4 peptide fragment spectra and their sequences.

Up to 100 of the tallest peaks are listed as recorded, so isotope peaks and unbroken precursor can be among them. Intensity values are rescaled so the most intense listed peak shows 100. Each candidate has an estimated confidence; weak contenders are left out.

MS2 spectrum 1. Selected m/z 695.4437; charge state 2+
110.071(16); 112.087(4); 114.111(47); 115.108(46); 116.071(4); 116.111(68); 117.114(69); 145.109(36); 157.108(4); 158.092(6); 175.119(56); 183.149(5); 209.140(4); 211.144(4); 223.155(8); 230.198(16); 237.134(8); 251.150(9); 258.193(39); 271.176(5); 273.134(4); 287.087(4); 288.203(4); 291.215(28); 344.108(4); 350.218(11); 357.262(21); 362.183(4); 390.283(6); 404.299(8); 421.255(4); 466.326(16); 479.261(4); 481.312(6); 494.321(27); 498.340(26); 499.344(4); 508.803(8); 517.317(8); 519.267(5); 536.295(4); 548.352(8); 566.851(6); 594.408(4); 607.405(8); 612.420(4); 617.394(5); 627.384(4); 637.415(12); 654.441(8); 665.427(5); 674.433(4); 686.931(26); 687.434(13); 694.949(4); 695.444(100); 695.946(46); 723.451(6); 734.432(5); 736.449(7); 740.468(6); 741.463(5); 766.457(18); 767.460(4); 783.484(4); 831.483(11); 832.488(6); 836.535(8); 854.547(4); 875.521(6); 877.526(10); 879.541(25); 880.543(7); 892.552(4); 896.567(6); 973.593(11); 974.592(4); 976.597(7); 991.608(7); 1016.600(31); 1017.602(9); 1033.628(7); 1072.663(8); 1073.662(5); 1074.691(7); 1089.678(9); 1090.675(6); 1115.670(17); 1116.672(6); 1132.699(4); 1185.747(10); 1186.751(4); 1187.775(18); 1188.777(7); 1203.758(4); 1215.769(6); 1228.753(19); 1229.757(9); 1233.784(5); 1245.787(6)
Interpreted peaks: imm H = 110.07; imm R-NH3 = 112.09; reporter ion = 114.11; reporter ion = 115.11; reporter ion = 116.11; reporter ion = 117.11; intact tag = 145.11; y1-H2O = 157.11; y1-NH3 = 158.09; y1 = 175.12; internal PI-CO = 183.15; internal VH-CO = 209.14; internal PI = 211.14; internal HI-CO = 223.16; a1 = 230.20; internal VH = 237.13; internal HI = 251.15; b1 = 258.19; y2-NH3 = 271.18; y2 = 288.20; internal VHI = 350.22; b2 = 357.26; a3 = 466.33; internal VHIE = 479.26; y4-NH3 = 481.31; b3 = 494.32; y4 = 498.34; y4 isotope = 499.34; y8-NH3++ = 508.80; y8++ = 517.32; internal HIER = 536.30; y9++ = 566.85; b4 = 607.41; y5-NH3 = 637.42; y5 = 654.44; prec-NH3++ = 686.93; prec-NH3++ isotope = 687.43; prec++ = 695.44; prec++ isotope = 695.95; b5 = 736.45; y6-NH3 = 766.46; y6-NH3 isotope = 767.46; y6 = 783.48; b6-NH3 = 875.52; y7-NH3 = 879.54; y7-NH3 isotope = 880.54; b6 = 892.55; y7 = 896.57; y8-NH3 = 1016.60; y8-NH3 isotope = 1017.60; y8 = 1033.63; y9-NH3 = 1115.67; y9-NH3 isotope = 1116.67; y9 = 1132.70; a9 = 1187.78; a9 isotope = 1188.78; b9 = 1215.77
Best candidate: [iTRAQ4plex]-LVHIERPILR
Chance of being right: 0.99
Modified residues: an iTRAQ 4-plex tag on the N-terminus | Precursor error: -0.7 ppm | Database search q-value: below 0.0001 | Neutral mass: 1388.873 Da | Order not shown by the fragments: P7-I8

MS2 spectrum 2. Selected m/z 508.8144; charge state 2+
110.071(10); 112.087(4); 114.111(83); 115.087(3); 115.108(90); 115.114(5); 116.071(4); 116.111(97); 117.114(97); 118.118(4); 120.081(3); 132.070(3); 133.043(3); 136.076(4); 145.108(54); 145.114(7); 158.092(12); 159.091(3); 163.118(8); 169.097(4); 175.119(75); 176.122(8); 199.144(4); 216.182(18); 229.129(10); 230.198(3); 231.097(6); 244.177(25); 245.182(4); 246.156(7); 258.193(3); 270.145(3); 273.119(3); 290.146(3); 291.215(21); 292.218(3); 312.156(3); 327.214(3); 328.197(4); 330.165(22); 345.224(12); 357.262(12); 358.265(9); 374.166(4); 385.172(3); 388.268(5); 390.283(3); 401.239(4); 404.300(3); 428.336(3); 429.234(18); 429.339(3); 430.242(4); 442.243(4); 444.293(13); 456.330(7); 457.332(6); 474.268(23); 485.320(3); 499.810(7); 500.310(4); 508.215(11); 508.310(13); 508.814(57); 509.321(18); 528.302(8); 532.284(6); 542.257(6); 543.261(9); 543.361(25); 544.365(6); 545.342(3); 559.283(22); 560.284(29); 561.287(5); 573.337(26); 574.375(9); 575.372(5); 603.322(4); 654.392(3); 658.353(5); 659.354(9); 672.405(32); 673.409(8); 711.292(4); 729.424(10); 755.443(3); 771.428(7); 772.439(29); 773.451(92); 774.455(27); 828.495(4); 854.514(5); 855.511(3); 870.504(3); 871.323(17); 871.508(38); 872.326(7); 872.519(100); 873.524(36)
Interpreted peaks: imm R-NH3 = 112.09; reporter ion = 114.11; reporter ion = 115.11; reporter ion = 115.11; reporter ion = 116.11; reporter ion = 117.11; reporter ion isotope = 118.12; intact tag = 145.11; y1-NH3 = 158.09; y1 = 175.12; y1 isotope = 176.12; a1 = 216.18; y2-NH3 = 229.13; b1 = 244.18; b1 isotope = 245.18; y2 = 246.16; internal TEV-H2O = 312.16; b2-H2O = 327.21; y3-NH3 = 328.20; internal TEV = 330.17; b2 = 345.22; internal TEVV = 429.23; y4 = 444.29; b3 = 474.27; prec-H2O++ = 499.81; prec-H2O++ isotope = 500.31; prec++ = 508.81; y5 = 543.36; y5 isotope = 544.37; a4 = 545.34; b4 = 573.34; b5-H2O = 654.39; b5 = 672.41; b5 isotope = 673.41; y7-H2O = 755.44; y7 = 773.45; y7 isotope = 774.46
Best candidate: [iTRAQ4plex]-VTEVVVAR
Chance of being right: 0.99
Modified residues: an iTRAQ 4-plex tag on the N-terminus | Precursor error: -0.5 ppm | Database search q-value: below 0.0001 | Neutral mass: 1015.614 Da | Order not shown by the fragments: none

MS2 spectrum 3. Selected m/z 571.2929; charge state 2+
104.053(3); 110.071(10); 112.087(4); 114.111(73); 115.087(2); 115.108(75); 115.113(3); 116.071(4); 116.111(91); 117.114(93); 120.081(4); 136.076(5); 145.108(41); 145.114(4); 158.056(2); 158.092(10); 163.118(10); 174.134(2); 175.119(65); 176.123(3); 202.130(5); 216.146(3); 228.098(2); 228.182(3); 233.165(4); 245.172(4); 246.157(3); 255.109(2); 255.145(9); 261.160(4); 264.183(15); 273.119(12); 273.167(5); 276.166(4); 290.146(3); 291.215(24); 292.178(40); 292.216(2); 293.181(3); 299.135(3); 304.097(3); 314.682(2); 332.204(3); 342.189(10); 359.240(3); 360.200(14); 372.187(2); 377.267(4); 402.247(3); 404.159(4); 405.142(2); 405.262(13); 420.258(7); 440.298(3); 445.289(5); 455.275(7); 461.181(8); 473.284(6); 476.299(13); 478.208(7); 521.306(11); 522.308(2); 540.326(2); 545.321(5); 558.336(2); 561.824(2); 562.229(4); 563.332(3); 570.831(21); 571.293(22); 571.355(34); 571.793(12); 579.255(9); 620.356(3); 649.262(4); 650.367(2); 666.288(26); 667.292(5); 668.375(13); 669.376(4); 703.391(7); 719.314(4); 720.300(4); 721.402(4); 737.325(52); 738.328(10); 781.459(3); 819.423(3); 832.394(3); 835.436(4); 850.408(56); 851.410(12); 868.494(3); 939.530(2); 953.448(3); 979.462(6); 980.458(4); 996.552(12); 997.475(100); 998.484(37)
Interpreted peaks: imm M = 104.05; imm R-NH3 = 112.09; reporter ion = 114.11; reporter ion = 115.11; reporter ion = 115.11; reporter ion = 116.11; reporter ion = 117.11; imm F = 120.08; intact tag = 145.11; y1-NH3 = 158.09; y1 = 175.12; y1 isotope = 176.12; a1 = 264.18; y2-NH3 = 273.12; y2 = 290.15; b1 = 292.18; b1 isotope = 293.18; internal GMD = 304.10; a2 = 377.27; y3-NH3 = 404.16; internal TGMD = 405.14; b2 = 405.26; y4-NH3 = 461.18; b3 = 476.30; y4 = 478.21; b4-H2O = 545.32; y5-NH3 = 562.23; b4 = 563.33; prec++ = 571.29; prec++ isotope = 571.79; y5 = 579.26; y6-NH3 = 649.26; y6 = 666.29; y6 isotope = 667.29; b6-H2O = 703.39; y7-H2O = 719.31; y7-NH3 = 720.30; b6 = 721.40; y7 = 737.33; y7 isotope = 738.33; y8-H2O = 832.39; y8 = 850.41; y8 isotope = 851.41
Best candidate: [iTRAQ4plex]-FIASTGMDR
Chance of being right: 0.99
Modified residues: an iTRAQ 4-plex tag on the N-terminus | Precursor error: -0.6 ppm | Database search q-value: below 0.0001 | Neutral mass: 1140.571 Da | Order not shown by the fragments: none

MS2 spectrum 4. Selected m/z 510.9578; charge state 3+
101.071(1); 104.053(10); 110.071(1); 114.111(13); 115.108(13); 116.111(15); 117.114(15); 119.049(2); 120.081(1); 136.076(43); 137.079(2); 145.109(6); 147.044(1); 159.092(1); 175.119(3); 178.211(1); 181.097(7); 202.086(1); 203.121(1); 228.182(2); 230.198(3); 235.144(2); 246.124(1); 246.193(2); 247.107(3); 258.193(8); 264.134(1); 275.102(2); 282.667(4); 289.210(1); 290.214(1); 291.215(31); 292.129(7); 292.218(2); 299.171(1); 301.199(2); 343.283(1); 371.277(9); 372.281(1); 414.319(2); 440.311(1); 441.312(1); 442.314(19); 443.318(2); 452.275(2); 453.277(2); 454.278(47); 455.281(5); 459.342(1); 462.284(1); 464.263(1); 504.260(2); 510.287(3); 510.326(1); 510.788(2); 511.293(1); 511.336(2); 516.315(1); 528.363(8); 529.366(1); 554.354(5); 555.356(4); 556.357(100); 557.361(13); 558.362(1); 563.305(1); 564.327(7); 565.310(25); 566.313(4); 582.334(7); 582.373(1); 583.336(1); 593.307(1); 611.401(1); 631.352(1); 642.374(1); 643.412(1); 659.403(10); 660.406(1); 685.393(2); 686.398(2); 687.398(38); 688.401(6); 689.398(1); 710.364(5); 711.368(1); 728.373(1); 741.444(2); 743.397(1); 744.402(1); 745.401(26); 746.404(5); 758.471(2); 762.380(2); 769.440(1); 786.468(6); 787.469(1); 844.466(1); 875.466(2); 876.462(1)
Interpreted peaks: imm Q = 101.07; imm M = 104.05; reporter ion = 114.11; reporter ion = 115.11; reporter ion = 116.11; reporter ion = 117.11; imm Y = 136.08; imm Y isotope = 137.08; intact tag = 145.11; a1 = 230.20; b1 = 258.19; internal YQ-CO = 264.13; y1 = 291.22; internal YQ = 292.13; y1 isotope = 292.22; internal LAN = 299.17; a2 = 343.28; b2 = 371.28; b2 isotope = 372.28; a3 = 414.32; b3 = 442.31; b3 isotope = 443.32; y2 = 454.28; y2 isotope = 455.28; a4 = 528.36; a4 isotope = 529.37; b4 = 556.36; b4 isotope = 557.36; b4 2nd isotope = 558.36; y3-H2O = 564.33; y3-NH3 = 565.31; y3-NH3 isotope = 566.31; y3 = 582.33; y3 isotope = 583.34; a5 = 659.40; a5 isotope = 660.41; b5 = 687.40; b5 isotope = 688.40; b5 2nd isotope = 689.40; y4-NH3 = 728.37; y4 = 745.40; y4 isotope = 746.40; a6 = 758.47; b6-NH3 = 769.44; b6 = 786.47; b6 isotope = 787.47; y5 = 844.47
Best candidate: [iTRAQ4plex]-LLANMVYQYK[iTRAQ4plex]
Chance of being right: 0.99
Modified residues: an iTRAQ 4-plex tag on the N-terminus and an iTRAQ 4-plex tag on K10 | Precursor error: -0.3 ppm | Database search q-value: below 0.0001 | Neutral mass: 1529.852 Da | Order not shown by the fragments: none

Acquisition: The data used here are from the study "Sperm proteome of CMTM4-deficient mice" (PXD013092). The material is from Mus musculus. Recorded for this sample: material: sperm; itraq mix: Cmtm4 knockout and wild type. The digest was prepared with trypsin. The spectra were recorded on Q Exactive.